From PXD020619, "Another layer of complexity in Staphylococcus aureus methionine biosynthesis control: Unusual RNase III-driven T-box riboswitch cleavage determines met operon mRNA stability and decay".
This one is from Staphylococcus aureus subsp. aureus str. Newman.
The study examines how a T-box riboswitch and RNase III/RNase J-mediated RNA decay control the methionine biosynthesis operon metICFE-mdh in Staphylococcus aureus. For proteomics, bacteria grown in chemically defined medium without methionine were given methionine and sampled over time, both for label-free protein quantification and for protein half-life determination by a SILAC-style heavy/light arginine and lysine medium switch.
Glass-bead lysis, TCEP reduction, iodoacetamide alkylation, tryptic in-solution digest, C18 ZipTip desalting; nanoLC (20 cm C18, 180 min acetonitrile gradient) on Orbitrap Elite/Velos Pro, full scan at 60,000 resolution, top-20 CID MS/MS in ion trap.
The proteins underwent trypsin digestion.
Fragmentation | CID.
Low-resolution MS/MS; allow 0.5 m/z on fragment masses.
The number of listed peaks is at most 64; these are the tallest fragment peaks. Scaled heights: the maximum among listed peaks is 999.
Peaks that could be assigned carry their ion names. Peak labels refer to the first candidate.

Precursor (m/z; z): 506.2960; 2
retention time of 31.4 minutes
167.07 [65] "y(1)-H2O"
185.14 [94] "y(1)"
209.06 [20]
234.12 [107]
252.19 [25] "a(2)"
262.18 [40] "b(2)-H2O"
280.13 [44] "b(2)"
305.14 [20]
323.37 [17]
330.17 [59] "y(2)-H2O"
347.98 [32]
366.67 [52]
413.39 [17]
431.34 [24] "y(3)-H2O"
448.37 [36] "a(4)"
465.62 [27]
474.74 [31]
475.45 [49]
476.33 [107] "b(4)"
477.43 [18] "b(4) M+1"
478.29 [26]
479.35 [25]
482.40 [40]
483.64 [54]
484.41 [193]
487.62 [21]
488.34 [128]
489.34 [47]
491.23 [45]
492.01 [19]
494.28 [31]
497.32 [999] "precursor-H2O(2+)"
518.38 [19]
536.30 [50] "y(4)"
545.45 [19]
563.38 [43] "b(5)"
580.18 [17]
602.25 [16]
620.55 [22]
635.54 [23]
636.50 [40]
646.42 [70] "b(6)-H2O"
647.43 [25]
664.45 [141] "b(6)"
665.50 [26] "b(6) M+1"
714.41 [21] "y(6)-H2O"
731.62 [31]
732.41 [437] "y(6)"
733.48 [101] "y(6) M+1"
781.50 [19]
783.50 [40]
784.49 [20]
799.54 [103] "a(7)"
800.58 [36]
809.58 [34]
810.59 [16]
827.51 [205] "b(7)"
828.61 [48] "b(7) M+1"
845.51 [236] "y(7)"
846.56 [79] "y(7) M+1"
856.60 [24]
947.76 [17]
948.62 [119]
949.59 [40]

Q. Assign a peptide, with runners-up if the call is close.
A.
1) R[+10.0083]LPVSTYR[+10.0083] | 99%

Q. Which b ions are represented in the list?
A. b2, b4, b5, b6 and b7.